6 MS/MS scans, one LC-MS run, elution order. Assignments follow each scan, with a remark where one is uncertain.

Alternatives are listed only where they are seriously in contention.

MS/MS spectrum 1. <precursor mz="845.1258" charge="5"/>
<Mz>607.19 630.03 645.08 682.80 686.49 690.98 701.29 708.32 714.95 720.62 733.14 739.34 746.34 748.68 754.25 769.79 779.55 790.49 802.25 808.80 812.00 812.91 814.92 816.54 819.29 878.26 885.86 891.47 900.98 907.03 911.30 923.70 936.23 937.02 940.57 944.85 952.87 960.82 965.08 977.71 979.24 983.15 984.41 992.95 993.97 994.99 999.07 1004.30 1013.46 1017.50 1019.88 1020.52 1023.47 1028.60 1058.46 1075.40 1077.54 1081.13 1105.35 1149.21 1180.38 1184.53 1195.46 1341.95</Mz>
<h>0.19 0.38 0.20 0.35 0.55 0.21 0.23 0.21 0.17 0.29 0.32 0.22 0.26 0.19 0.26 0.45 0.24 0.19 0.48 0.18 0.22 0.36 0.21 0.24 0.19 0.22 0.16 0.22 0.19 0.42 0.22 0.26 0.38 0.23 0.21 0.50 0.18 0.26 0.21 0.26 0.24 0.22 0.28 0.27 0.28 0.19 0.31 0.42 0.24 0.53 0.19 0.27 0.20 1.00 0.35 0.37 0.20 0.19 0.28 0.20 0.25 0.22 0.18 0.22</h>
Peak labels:
ion	m/z
y16++	1028.60
y19+++ +SC[+57.0215]T	802.25
b8	1013.46
b15++	952.87
Ranking:
- TLDHDRC[+57.0215]DQHTDC[+57.0215]YSC[+57.0215]TANTNDC[+57.0215]HWC[+57.0215]NDHC[+57.0215]VPR picked at isotope +1 (45%)
- TLDHDRC[+57.0215]DQHTDC[+57.0215]YSC[+57.0215]TANTNDC[+57.0215]HWC[+57.0215]N[+0.9840]DHC[+57.0215]VPR (10%)
- another sequence or form (45%)

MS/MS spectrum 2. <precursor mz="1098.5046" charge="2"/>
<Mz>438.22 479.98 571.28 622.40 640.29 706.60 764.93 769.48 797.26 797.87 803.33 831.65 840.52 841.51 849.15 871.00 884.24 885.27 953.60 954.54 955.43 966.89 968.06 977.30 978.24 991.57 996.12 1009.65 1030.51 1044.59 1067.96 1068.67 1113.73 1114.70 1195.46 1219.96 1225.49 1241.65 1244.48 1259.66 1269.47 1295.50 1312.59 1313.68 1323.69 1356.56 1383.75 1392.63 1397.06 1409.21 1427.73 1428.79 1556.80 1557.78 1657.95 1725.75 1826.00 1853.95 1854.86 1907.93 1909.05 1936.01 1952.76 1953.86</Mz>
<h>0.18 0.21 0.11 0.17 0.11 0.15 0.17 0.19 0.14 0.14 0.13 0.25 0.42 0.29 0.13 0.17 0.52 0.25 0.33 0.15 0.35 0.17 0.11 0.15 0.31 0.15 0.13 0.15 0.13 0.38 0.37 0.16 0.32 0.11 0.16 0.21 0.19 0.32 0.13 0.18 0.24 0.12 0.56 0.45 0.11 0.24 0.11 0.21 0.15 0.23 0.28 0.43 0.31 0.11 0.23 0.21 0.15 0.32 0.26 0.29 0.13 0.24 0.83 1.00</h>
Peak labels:
ion	m/z
y8	840.52
y9 +I	953.60
y10 +C[+57.0215]	1113.73
y11 +Q	1241.65
y12 +A	1312.59
y13 +D	1427.73
y14 +E	1556.80
y15 +T	1657.95
y17 +SY	1907.93
b5	640.29
b6 +E	769.48
b7 +D	884.24
b8 +A	955.43
b11 +QC[+57.0215]I	1356.56
b16	1853.95
b17 +V	1952.76
b10-H2O	1225.49
b5-H2O or b10++	622.40
y8 isotope	841.51
b7 isotope	885.27
y9 isotope	954.54
y10 isotope	1114.70
y12 isotope	1313.68
y14 isotope	1557.78
b16 isotope	1854.86
y17 isotope	1909.05
b17 isotope	1953.86
Ranking:
- KC[+57.0215]SYTEDAQC[+57.0215]ID[-18.0106]GTIEVPK (45%)
- KC[+57.0215]SYTEDAQC[+57.0215]IDGT[-18.0106]IEVPK (25%)
- KC[+57.0215]SYTEDAQC[+57.0215]IDGTIE[-18.0106]VPK (15%)
- another sequence or form (15%)

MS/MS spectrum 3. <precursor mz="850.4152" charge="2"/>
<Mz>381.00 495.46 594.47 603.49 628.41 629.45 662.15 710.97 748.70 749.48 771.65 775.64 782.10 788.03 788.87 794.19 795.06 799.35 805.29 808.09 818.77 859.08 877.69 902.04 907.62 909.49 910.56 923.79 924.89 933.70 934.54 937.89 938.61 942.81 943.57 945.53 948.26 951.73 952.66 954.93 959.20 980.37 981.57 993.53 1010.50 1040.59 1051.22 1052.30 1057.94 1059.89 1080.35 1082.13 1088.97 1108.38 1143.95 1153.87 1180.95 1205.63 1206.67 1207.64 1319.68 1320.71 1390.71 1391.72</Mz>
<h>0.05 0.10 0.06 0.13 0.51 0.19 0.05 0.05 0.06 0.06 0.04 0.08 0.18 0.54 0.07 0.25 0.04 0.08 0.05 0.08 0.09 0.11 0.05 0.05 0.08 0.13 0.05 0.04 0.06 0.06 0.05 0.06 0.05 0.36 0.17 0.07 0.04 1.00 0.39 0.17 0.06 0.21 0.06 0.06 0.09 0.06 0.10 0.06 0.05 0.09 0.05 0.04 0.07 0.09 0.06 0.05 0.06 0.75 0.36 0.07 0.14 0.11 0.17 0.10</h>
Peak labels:
ion	m/z
y5	749.48
y6 +C[+57.0215]	909.49
y7 +A	980.37
y9 +PQ	1205.63
y9++	603.49
y10 +N	1319.68
y11 +A	1390.71
y13++ +PV	794.19
b5	495.46
b9	951.73
y6 isotope	910.56
b9 isotope	952.66
y9 isotope	1206.67
y10 isotope	1320.71
y11 isotope	1391.72
Ranking:
- LPVANPQAC[+57.0215]ENW[+31.9898]LR (85%)
- another sequence or form (15%)
Chemical formula: C73H114N22O23S
Calculated mass: 1698.8148 Da
Share of listed intensity explained: 45%
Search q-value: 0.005

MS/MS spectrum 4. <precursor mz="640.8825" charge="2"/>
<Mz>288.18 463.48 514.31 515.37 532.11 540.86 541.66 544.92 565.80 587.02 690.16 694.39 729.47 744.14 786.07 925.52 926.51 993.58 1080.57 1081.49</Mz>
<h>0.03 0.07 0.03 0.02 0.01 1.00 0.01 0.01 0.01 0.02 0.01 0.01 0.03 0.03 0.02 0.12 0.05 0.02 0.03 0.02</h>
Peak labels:
ion	m/z
y2 +IR	288.18
y4 +PE	514.31
y6 +SK	729.47
y8 +PV	925.52
y8++	463.48
b9	993.58
y8 isotope	926.51
Ranking:
- [+27.9949]-TLLPVSKPEIR (35%)
- another sequence or form (65%)

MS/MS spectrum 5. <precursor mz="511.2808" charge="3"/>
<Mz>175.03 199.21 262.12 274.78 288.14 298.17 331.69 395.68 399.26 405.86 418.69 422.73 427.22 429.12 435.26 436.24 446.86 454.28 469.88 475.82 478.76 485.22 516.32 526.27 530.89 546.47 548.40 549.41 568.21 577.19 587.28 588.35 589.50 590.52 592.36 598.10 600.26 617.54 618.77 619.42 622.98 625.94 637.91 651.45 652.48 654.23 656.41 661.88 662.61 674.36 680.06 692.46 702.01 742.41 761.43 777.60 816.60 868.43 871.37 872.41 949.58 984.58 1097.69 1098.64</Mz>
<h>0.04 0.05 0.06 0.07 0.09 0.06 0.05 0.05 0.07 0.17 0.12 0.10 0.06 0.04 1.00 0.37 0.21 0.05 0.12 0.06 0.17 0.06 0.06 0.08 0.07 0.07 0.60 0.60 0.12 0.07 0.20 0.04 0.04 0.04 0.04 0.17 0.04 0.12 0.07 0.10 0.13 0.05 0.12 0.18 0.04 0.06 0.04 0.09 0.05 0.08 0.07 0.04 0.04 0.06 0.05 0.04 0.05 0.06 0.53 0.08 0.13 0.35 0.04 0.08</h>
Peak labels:
ion	m/z
y1 +R	175.03
y2 +L	288.14
y3 +F	435.26
y4 +I	548.40
y4++	274.78
y6++ +EI	395.68
y9++ +RPE	587.28
y11++ +FT[-18.0106]	702.01
b4	516.32
b6 +PE	742.41
b7 +E	871.37
b8 +I	984.58
b9 +I	1097.69
b10++ +F	622.98
y10-H2O++	619.42
b7 isotope	872.41
Ranking:
- EFT[-18.0106]RPEEIIFLR (75%)
- E[-18.0106]FTRPEEIIFLR (5%)
- another sequence or form (20%)

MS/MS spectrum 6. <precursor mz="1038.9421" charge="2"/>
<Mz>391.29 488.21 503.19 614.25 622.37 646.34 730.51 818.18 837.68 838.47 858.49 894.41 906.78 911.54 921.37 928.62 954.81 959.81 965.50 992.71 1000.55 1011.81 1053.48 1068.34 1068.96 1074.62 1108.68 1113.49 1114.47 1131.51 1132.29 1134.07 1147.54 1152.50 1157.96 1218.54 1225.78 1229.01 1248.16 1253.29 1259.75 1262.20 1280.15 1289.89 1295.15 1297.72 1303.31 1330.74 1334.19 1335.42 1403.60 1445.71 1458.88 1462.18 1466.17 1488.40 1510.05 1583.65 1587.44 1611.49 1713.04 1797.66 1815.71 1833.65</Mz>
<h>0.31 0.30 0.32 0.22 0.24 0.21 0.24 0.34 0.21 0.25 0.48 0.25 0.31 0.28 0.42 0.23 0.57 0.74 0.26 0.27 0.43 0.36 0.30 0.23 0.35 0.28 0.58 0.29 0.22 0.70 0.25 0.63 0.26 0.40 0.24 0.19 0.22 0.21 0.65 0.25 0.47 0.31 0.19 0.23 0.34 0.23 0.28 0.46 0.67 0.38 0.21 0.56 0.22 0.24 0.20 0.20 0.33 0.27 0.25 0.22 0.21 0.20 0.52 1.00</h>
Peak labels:
ion	m/z
y8	858.49
y10 +C[+57.0215]I	1131.51
y11 +Q	1259.75
y12 +A	1330.74
y13 +D	1445.71
y15++ +TE	838.47
b4	503.19
b7 +EDA	818.18
b16	1833.65
y10-H2O	1113.49
b5-H2O	614.25
b16-H2O	1815.71
y10-H2O isotope	1114.47
Ranking:
- C[+47.9847]SYTEDAQC[+57.0215]IDGTIEVPK (85%)
- another sequence or form (15%)
Chemical formula: C84H133N21O36S2
Calculated mass: 2075.8664 Da
Share of listed intensity explained: 27%
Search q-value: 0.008

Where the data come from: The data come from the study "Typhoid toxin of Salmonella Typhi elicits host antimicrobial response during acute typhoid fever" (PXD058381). Biological source: Homo sapiens. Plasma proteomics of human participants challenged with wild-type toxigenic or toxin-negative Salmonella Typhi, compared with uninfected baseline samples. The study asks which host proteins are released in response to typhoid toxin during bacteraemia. Recorded for this sample: material: blood plasma, immunodepleted of 14 abundant proteins. Proteolytic enzyme: trypsin. For these measurements the instrument was LTQ Orbitrap Elite and fragmentation was done by CID. Fragment tolerance: 0.5 m/z.